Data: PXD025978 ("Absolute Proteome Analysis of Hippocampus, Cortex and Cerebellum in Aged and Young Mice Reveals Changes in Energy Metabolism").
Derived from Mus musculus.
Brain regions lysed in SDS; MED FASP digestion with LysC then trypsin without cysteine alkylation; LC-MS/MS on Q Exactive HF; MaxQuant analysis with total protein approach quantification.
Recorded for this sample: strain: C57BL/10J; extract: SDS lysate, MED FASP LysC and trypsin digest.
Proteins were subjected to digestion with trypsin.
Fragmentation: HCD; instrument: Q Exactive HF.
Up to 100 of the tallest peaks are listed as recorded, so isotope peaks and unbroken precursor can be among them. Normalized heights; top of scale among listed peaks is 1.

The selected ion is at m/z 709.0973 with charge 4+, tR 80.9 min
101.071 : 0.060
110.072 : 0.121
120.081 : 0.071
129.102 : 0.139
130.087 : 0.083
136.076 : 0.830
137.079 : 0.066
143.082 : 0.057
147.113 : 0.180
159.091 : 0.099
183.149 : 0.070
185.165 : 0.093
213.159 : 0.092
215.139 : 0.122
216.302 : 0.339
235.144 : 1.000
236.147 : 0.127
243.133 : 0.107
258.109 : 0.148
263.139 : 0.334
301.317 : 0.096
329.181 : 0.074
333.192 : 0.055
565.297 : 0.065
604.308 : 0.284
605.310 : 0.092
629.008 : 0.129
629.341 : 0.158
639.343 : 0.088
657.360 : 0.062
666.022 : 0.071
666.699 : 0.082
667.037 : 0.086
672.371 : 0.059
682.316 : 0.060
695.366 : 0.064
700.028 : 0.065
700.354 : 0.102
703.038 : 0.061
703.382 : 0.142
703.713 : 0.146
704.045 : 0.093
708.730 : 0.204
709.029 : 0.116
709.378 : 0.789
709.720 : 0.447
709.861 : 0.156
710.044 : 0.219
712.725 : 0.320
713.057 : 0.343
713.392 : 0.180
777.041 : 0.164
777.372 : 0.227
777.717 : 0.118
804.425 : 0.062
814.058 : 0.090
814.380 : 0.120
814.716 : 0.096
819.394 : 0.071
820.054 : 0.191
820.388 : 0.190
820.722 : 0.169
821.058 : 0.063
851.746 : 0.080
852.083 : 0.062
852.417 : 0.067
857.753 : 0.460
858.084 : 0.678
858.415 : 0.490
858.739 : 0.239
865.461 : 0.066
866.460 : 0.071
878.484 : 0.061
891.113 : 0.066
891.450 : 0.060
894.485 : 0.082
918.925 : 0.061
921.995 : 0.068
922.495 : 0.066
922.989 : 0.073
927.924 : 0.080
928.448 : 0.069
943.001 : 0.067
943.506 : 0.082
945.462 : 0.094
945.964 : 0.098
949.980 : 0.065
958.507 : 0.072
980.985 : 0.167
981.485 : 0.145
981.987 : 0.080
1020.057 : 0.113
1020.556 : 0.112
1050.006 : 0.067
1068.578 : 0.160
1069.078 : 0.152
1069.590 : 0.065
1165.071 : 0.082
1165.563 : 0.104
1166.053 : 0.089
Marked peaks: 147.113 y1 +K, 333.192 y2 +W, 604.308 y5 +PSS, 804.425 y7 +SL, 945.462 y17++, 980.985 y18++ +A, 777.041 y22+++, 820.054 y23+++ +E, 857.753 y24+++ +I, 263.139 b2 +YV, 129.102 y1-H2O, 130.087 y1-NH3, 235.144 a2, 185.165 VI-CO internal, 213.159 VI internal, 215.139 IE-CO internal, 243.133 IE internal, 110.072 imm H, 136.076 imm Y, 159.091 imm W, 137.079 imm Y isotope, 236.147 a2 isotope, 605.310 y5 isotope, 777.372 y22+++ isotope, 820.388 y23+++ isotope, 820.722 y23+++ 2nd isotope, 821.058 y23+++ 3rd isotope, 858.084 y24+++ isotope, 858.415 y24+++ 2nd isotope, 945.964 y17++ isotope, 981.485 y18++ isotope, 981.987 y18++ 2nd isotope
Proposed sequence: YVIESSGHAELARCPSPTMSLPSSWK
Confidence: 90%
Mods: none
Elemental formula: C124H193N33O39S2
Monoisotopic mass: 2832.3575 Da
Mass error: +0.9 ppm
Share of listed intensity explained: 46%
Species: Mus musculus
Precursor neutral mass: 2832.360 Da
Order not shown by the fragments: Y1-V2, S5-H8, E10-M19, S20-L21, P22-S24